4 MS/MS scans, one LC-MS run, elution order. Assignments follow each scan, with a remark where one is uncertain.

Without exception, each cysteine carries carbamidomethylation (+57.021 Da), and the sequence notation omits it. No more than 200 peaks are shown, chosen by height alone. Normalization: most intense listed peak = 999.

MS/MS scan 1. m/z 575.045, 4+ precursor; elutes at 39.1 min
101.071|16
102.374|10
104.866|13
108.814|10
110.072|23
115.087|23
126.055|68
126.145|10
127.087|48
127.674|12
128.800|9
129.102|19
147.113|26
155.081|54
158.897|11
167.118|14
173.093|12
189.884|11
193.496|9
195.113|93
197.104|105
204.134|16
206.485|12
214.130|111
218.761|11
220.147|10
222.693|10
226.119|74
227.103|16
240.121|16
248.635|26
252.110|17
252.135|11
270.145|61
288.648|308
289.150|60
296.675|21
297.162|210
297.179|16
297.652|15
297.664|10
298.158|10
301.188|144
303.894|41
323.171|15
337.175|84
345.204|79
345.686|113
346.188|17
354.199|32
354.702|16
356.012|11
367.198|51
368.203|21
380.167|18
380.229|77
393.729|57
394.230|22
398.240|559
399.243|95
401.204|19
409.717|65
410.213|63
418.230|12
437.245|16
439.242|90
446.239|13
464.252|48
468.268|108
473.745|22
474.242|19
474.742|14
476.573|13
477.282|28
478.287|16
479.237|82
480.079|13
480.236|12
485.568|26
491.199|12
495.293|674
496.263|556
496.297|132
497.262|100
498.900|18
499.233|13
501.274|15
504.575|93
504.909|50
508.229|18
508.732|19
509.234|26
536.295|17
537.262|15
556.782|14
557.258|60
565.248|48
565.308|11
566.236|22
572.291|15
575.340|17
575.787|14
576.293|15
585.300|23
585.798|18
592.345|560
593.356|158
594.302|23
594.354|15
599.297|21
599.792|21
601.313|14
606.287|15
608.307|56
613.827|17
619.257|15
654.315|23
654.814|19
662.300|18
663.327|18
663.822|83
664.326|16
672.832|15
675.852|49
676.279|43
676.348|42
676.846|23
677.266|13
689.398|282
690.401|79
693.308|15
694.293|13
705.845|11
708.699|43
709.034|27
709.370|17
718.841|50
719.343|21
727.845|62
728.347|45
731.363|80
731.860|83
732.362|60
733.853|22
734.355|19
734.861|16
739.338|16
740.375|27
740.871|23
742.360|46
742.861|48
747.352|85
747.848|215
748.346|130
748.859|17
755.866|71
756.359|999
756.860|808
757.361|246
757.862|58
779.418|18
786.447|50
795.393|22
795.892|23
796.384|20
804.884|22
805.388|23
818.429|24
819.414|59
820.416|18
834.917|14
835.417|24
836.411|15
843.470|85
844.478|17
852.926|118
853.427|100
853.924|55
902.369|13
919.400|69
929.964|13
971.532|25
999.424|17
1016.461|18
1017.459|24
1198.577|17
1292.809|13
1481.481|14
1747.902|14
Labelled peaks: {"147.113": "y(1) +K", "204.134": "y(2) +G", "301.188": "y(3) +P", "398.240": "y(4) +P", "495.293": "y(5) +P", "592.345": "y(6) +P", "296.675": "y(6)^2", "689.398": "y(7) +P", "345.204": "y(7)^2", "786.447": "y(8) +P", "393.729": "y(8)^2", "843.470": "y(9) +G", "971.532": "y(10) +Q", "675.852": "y(14)^2", "740.375": "y(15)^2 +Q[Deamidated]", "852.926": "y(17)^2 +PQ", "929.964": "y(19)^2 +GP", "214.130": "b(2) +GR", "439.242": "b(4) +PQ", "496.263": "b(5) +G", "248.635": "b(5)^2", "297.162": "b(6)^2 +P", "345.686": "b(7)^2 +P", "818.429": "b(8) +Q", "409.717": "b(8)^2", "1198.577": "b(12)", "663.822": "b(13)^2 +Q", "727.845": "b(14)^2 +Q", "485.568": "b(14)^3", "756.359": "b(15)^2 +G", "504.575": "b(15)^3", "804.884": "b(16)^2 +P", "129.102": "y(1)-H2O", "380.229": "y(4)-H2O", "731.860": "y(15)-NH3^2", "197.104": "b(2)-NH3", "479.237": "b(5)-NH3", "240.121": "b(5)-NH3^2", "288.648": "b(6)-NH3^2", "337.175": "b(7)-NH3^2", "401.204": "b(8)-NH3^2", "718.841": "b(14)-H2O^2", "747.352": "b(15)-H2O^2", "747.848": "b(15)-NH3^2", "468.268": "a(5)", "127.087": "internal GP-CO", "155.081": "internal GP", "167.118": "internal PP-CO", "195.113": "internal PP", "226.119": "internal PQ", "252.110": "internal GGH", "252.135": "internal GPP", "323.171": "internal PPQ", "380.167": "internal GGHQ", "446.239": "internal PPPPG", "509.234": "internal PPQQ[Deamidated]G", "101.071": "imm(Q)", "110.072": "imm(H)", "289.150": "b(6)-NH3^2 M+1", "297.179": "y(6)^2 M+1", "297.664": "b(6)^2 M+1", "346.188": "b(7)^2 M+1", "394.230": "y(8)^2 M+1", "399.243": "y(4) M+1", "480.236": "b(5)-NH3 M+1", "496.297": "y(5) M+1", "497.262": "b(5) M+1", "504.909": "b(15)^3 M+1", "664.326": "b(13)^2 M+1", "676.348": "y(14)^2 M+1", "676.846": "y(14)^2 M+2", "690.401": "y(7) M+1", "719.343": "b(14)-H2O^2 M+1", "728.347": "b(14)^2 M+1", "732.362": "y(15)-NH3^2 M+1", "740.871": "y(15)^2 M+1", "748.346": "b(15)-NH3^2 M+1", "756.860": "b(15)^2 M+1", "757.361": "b(15)^2 M+2", "757.862": "b(15)^2 M+3", "805.388": "b(16)^2 M+1", "844.478": "y(9) M+1", "853.427": "y(17)^2 M+1", "853.924": "y(17)^2 M+2"}
Candidate: GRPQGPPQQ[Deamidated]GGHQQGPPPPPPGK
Posterior probability: 50%
Next best: GRPQGPPQQGGHQ[Deamidated]QGPPPPPPGK 40%; GRPQGPPQQGGHQQ[Deamidated]GPPPPPPGK 5%
Protein match: Salivary acidic proline-rich phosphoprotein 1/2 (PRH1, P02810)
Measured neutral mass: 2296.151 Da

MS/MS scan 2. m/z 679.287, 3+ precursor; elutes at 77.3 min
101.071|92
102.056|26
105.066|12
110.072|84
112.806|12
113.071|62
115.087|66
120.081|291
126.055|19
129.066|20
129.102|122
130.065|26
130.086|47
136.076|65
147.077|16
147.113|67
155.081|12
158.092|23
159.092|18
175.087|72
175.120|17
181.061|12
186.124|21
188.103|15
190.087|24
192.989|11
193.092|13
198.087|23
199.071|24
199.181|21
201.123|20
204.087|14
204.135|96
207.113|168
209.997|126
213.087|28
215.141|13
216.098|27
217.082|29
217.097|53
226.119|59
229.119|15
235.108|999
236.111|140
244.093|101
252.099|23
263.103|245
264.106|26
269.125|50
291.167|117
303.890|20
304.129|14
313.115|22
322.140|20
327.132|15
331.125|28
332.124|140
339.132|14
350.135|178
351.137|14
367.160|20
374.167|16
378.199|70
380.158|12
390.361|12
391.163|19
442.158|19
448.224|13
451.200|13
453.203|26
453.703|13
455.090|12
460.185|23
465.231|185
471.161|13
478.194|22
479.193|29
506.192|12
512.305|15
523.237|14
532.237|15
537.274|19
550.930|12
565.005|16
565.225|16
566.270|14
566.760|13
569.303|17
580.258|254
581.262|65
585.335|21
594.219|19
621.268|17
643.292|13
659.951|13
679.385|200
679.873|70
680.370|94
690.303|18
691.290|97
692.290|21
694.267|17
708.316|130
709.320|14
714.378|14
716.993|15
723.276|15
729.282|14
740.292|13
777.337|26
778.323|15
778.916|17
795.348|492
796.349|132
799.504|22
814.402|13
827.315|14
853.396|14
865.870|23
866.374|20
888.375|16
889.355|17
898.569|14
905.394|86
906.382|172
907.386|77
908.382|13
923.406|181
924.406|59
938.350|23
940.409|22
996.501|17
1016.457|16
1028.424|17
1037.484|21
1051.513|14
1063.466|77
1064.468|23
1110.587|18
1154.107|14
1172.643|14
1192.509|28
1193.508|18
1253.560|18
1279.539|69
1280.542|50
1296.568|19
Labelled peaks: {"147.113": "y(1) +K", "204.135": "y(2) +G", "291.167": "y(3) +S", "378.199": "y(4) +S", "465.231": "y(5) +S", "580.258": "y(6) +D", "708.316": "y(7) +Q", "795.348": "y(8) +S", "923.406": "y(9) +Q", "1296.568": "y(12) +SER[Deamidated]", "263.103": "b(2) +DF", "350.135": "b(3) +S", "740.292": "b(6) +FDQ", "827.315": "b(7) +S", "129.102": "y(1)-H2O", "130.086": "y(1)-NH3", "186.124": "y(2)-H2O", "690.303": "y(7)-H2O", "691.290": "y(7)-NH3", "777.337": "y(8)-H2O", "778.323": "y(8)-NH3", "905.394": "y(9)-H2O", "906.382": "y(9)-NH3", "453.203": "y(9)-H2O^2", "1063.466": "y(10)-NH3", "532.237": "y(10)-NH3^2", "1192.509": "y(11)-NH3", "1279.539": "y(12)-NH3", "332.124": "b(3)-H2O", "479.193": "b(4)-H2O", "594.219": "b(5)-H2O", "938.350": "b(8)-H2O", "235.108": "a(2)", "322.140": "a(3)", "188.103": "internal QS-CO", "198.087": "internal QS-H2O", "199.071": "internal SE-H2O", "216.098": "internal QS", "217.082": "internal SE", "244.093": "internal DQ", "313.115": "internal DQS-H2O", "331.125": "internal DQS", "374.167": "internal SER[Deamidated]", "391.163": "internal FDQ", "478.194": "internal SFDQ", "101.071": "imm(Q)", "102.056": "imm(E)", "120.081": "imm(F)", "236.111": "a(2) M+1", "264.106": "b(2) M+1", "351.137": "b(3) M+1", "453.703": "y(9)-H2O^2 M+1", "581.262": "y(6) M+1", "692.290": "y(7)-NH3 M+1", "709.320": "y(7) M+1", "796.349": "y(8) M+1", "907.386": "y(9)-NH3 M+1", "908.382": "y(9)-NH3 M+2", "924.406": "y(9) M+1", "1064.468": "y(10)-NH3 M+1", "1193.508": "y(11)-NH3 M+1", "1280.542": "y(12)-NH3 M+1"}
Candidate: DFSFDQSER[Deamidated]QSQDSSSGK
Posterior probability: 99%
Monoisotopic mass: 2034.8403 Da
Backbone bonds with an ion: 13 of 17
Protein match: Repetin (RPTN, Q6XPR3)
Measured neutral mass: 2034.839 Da
Order not fixed by the main ion series: D1-F2, F4-Q6, E8-R9

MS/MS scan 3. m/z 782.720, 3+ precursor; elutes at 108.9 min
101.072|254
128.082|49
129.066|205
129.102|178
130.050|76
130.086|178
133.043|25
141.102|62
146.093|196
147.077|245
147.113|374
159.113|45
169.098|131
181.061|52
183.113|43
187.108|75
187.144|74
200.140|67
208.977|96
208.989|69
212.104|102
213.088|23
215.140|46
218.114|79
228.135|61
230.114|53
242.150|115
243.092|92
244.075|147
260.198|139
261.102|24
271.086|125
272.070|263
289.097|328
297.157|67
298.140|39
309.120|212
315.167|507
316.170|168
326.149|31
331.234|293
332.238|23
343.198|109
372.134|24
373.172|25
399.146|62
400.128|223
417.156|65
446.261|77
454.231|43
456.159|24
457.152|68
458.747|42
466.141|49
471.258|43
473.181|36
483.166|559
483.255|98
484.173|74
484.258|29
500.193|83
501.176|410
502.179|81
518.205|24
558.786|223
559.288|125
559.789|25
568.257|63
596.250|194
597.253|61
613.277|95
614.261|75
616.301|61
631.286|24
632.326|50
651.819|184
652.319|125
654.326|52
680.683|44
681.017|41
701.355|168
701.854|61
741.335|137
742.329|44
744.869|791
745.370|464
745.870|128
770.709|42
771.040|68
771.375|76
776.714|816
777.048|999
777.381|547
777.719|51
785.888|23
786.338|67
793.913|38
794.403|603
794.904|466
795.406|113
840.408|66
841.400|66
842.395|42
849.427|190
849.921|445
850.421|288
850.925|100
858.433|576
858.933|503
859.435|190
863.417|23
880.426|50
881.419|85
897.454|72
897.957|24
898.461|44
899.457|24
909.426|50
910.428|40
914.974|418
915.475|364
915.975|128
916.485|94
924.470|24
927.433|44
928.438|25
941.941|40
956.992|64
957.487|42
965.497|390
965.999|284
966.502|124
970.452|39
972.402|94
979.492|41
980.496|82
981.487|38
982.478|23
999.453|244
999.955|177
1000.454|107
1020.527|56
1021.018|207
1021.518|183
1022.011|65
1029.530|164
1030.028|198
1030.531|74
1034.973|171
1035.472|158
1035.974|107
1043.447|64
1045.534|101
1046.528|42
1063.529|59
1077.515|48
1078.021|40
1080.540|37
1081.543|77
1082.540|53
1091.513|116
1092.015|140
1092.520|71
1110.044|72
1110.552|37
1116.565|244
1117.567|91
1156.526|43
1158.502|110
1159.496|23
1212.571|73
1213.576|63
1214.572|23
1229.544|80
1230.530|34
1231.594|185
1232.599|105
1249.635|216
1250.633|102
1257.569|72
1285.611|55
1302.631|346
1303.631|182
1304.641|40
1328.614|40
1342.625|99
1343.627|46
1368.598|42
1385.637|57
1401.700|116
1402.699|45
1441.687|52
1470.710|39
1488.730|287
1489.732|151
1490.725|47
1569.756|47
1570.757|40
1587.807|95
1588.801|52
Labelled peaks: {"147.113": "y(1) +K", "260.198": "y(2) +L", "331.234": "y(3) +A", "446.261": "y(4) +N[Deamidated]", "632.326": "y(6) +GE", "458.747": "y(8)^2 +QR", "1045.534": "y(9) +E", "1116.565": "y(10) +A", "558.786": "y(10)^2", "1231.594": "y(11) +D", "616.301": "y(11)^2", "1302.631": "y(12) +A", "651.819": "y(12)^2", "1401.700": "y(13) +V", "701.355": "y(13)^2", "1488.730": "y(14) +S", "744.869": "y(14)^2", "1587.807": "y(15) +V", "794.403": "y(15)^2", "858.433": "y(16)^2 +Q", "914.974": "y(17)^2 +L", "965.497": "y(18)^2 +T", "1029.530": "y(19)^2 +Q", "289.097": "b(2) +QC", "417.156": "b(3) +Q", "518.205": "b(4) +T", "631.286": "b(5) +L", "129.102": "y(1)-H2O", "130.086": "y(1)-NH3", "1285.611": "y(12)-NH3", "1470.710": "y(14)-H2O", "785.888": "y(15)-NH3^2", "849.427": "y(16)-H2O^2", "849.921": "y(16)-NH3^2", "956.992": "y(18)-NH3^2", "1020.527": "y(19)-H2O^2", "1021.018": "y(19)-NH3^2", "271.086": "b(2)-H2O", "272.070": "b(2)-NH3", "399.146": "b(3)-H2O", "400.128": "b(3)-NH3", "500.193": "b(4)-H2O", "501.176": "b(4)-NH3", "613.277": "b(5)-H2O", "614.261": "b(5)-NH3", "741.335": "b(6)-H2O", "840.408": "b(7)-H2O", "927.433": "b(8)-H2O", "1212.571": "b(11)-H2O", "941.941": "b(17)-H2O^2", "999.453": "b(18)-H2O^2", "1034.973": "b(19)-H2O^2", "1091.513": "b(20)-H2O^2", "101.072": "a(1)", "261.102": "a(2)", "776.714": "p-H2O^3", "159.113": "internal VS-CO", "169.098": "internal VS-H2O", "187.108": "internal VS", "187.144": "internal TL-CO", "200.140": "internal QV-CO", "212.104": "internal QT-H2O", "215.140": "internal TL", "228.135": "internal QV", "230.114": "internal QT", "242.150": "internal LQ", "297.157": "internal QVS-H2O", "315.167": "internal QVS", "343.198": "internal QTL", "373.172": "internal SVAD", "471.258": "internal QTLQ", "133.043": "imm(C(cam))", "316.170": "internal QVS M+1", "332.238": "y(3) M+1", "502.179": "b(4)-NH3 M+1", "559.288": "y(10)^2 M+1", "559.789": "y(10)^2 M+2", "652.319": "y(12)^2 M+1", "701.854": "y(13)^2 M+1", "745.370": "y(14)^2 M+1", "745.870": "y(14)^2 M+2", "777.048": "p-H2O^3 M+1", "777.381": "p-H2O^3 M+2", "777.719": "p-H2O^3 M+3", "794.904": "y(15)^2 M+1", "795.406": "y(15)^2 M+2", "850.421": "y(16)-NH3^2 M+1", "850.925": "y(16)-NH3^2 M+2", "858.933": "y(16)^2 M+1", "859.435": "y(16)^2 M+2", "915.475": "y(17)^2 M+1", "915.975": "y(17)^2 M+2", "928.438": "b(8)-H2O M+1", "957.487": "y(18)-NH3^2 M+1", "965.999": "y(18)^2 M+1", "966.502": "y(18)^2 M+2", "999.955": "b(18)-H2O^2 M+1", "1000.454": "b(18)-H2O^2 M+2", "1021.518": "y(19)-NH3^2 M+1", "1022.011": "y(19)-NH3^2 M+2", "1030.028": "y(19)^2 M+1", "1030.531": "y(19)^2 M+2", "1035.472": "b(19)-H2O^2 M+1", "1035.974": "b(19)-H2O^2 M+2", "1046.528": "y(9) M+1", "1092.015": "b(20)-H2O^2 M+1", "1092.520": "b(20)-H2O^2 M+2", "1117.567": "y(10) M+1", "1213.576": "b(11)-H2O M+1", "1214.572": "b(11)-H2O M+2", "1232.599": "y(11) M+1", "1303.631": "y(12) M+1", "1304.641": "y(12) M+2", "1402.699": "y(13) M+1", "1489.732": "y(14) M+1", "1490.725": "y(14) M+2", "1588.801": "y(15) M+1"}
Candidate: QCQTLQVSVADAEQRGEN[Deamidated]ALK
Posterior probability: 99%
Monoisotopic mass: 2345.1281 Da
Backbone bonds with an ion: 17 of 20
Protein match: Keratin, type II cytoskeletal 4 (KRT4, P19013)
Measured neutral mass: 2345.138 Da
Order not fixed by the main ion series: Q1-C2, Q14-R15, G16-E17

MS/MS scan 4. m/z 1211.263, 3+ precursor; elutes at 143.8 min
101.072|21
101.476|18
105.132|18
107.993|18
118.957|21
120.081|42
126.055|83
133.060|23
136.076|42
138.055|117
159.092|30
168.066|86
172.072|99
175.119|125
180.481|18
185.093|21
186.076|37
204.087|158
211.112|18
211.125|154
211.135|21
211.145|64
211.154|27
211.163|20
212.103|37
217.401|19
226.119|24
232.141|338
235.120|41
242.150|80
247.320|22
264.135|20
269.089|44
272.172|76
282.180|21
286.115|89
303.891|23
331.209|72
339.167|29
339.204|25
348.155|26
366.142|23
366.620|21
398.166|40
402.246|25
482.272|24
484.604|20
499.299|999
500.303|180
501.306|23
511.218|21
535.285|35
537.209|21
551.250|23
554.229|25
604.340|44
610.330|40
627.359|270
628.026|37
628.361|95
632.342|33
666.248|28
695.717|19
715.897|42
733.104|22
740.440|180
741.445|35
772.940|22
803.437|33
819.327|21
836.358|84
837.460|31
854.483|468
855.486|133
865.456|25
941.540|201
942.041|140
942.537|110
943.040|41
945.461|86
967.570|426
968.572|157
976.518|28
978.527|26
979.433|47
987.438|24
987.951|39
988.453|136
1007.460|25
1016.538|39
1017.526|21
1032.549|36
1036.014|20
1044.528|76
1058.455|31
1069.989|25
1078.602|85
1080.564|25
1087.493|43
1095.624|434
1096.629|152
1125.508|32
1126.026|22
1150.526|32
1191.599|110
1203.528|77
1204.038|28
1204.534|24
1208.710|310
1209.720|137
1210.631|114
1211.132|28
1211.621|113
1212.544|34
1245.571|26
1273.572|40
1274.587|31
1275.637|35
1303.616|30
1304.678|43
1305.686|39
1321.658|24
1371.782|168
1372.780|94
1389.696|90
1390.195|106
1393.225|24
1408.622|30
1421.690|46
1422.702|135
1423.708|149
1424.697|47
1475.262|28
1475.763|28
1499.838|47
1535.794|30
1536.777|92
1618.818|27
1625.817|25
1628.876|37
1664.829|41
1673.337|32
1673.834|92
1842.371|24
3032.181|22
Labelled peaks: {"175.119": "y(1) +R", "232.141": "y(2) +G", "331.209": "y(3) +V", "402.246": "y(4) +A", "499.299": "y(5) +P", "627.359": "y(6) +Q", "740.440": "y(7) +L", "854.483": "y(8) +N", "967.570": "y(9) +L", "1095.624": "y(10) +Q", "1208.710": "y(11) +L", "1371.782": "y(12) +Y", "1499.838": "y(13) +Q", "1628.876": "y(14) +E", "1389.696": "y(23)^2", "1673.337": "y(29)^2", "172.072": "b(2) +NG", "286.115": "b(3) +N", "554.229": "b(6) +PNG", "1087.493": "b(11)", "1273.572": "b(12) +W", "482.272": "y(5)-NH3", "610.330": "y(6)-NH3", "837.460": "y(8)-NH3", "1078.602": "y(10)-NH3", "1664.829": "y(29)-NH3^2", "269.089": "b(3)-NH3", "366.142": "b(4)-NH3", "537.209": "b(6)-NH3", "666.248": "b(7)-NH3", "836.358": "b(9)-NH3", "1203.528": "b(21)-NH3^2", "1245.571": "a(12)", "211.145": "internal LP", "212.103": "internal NP", "226.119": "internal QP", "235.120": "internal PH", "242.150": "internal LQ", "339.204": "internal LQP", "398.166": "internal PNGE", "101.072": "imm(Q)", "120.081": "imm(F)", "136.076": "imm(Y)", "159.092": "imm(W)", "500.303": "y(5) M+1", "501.306": "y(5) M+2", "628.361": "y(6) M+1", "741.445": "y(7) M+1", "855.486": "y(8) M+1", "968.572": "y(9) M+1", "1096.629": "y(10) M+1", "1204.038": "b(21)-NH3^2 M+1", "1204.534": "b(21)-NH3^2 M+2", "1209.720": "y(11) M+1", "1274.587": "b(12) M+1", "1372.780": "y(12) M+1", "1390.195": "y(23)^2 M+1", "1673.834": "y(29)^2 M+1"}
Candidate: NGNPNGEGLPHWPLFDQEEQYLQLNLQPAVGR selected as M+1
Posterior probability: 80%
Next best: NGNPNGEGLPHWPLFDQ[Deamidated]EEQYLQLNLQPAVGR 10%
Protein match: Cocaine esterase (CES2, O00748)
Measured neutral mass: 3630.767 Da (M+1 peak)
Likely also present: YLCGAHSDGQLQEGSPIQAWQLFVNEESTIPR (3+), giving y(2) 272.172, y(8) 945.461, y(9) 1044.528, y(10) 1191.599, y(11) 1304.678, y(13) 1618.818

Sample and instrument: In terms of species, the sample is from Homo sapiens. The protease here was trypsin. For these spectra the fragmentation method was HCD.